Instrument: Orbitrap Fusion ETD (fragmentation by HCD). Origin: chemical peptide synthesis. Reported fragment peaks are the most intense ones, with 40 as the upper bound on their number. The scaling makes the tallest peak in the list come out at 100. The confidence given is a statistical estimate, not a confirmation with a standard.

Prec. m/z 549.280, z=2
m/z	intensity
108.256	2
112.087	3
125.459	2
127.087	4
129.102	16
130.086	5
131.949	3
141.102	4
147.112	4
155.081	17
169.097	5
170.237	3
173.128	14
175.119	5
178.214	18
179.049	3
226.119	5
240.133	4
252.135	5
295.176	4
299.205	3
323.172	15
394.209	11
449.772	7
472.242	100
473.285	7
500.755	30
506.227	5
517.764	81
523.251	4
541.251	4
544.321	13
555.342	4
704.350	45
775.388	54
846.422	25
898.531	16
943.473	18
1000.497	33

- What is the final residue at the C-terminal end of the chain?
  Arginine, written R.

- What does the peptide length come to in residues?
  A total of 11 residues.

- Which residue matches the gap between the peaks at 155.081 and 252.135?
  The residue matching the gap of 97.054 is proline (P), residue mass 97.053.

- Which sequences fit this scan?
  - PGPAAC(cam)AQVAR - near certain

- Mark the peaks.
  y(1) (175.119) | y(4) (473.285) | y(5) (544.321) | y(6) (704.350) | y(7) (775.388) | y(8) (846.422) | y(9) (943.473) | y(9)^2 (472.242) | y(10) (1000.497) | y(10)^2 (500.755) | b(2) (155.081) | b(3) (252.135) | b(4) (323.172) | b(5) (394.209) | a(2) (127.087) | a(4) (295.176) | int. PA-CO (141.102) | int. PA (169.097) | int. GPA (226.119) | int. PAA (240.133) | Imm-R-NH3 (112.087)

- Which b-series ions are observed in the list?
  b2, b3, b4 and b5.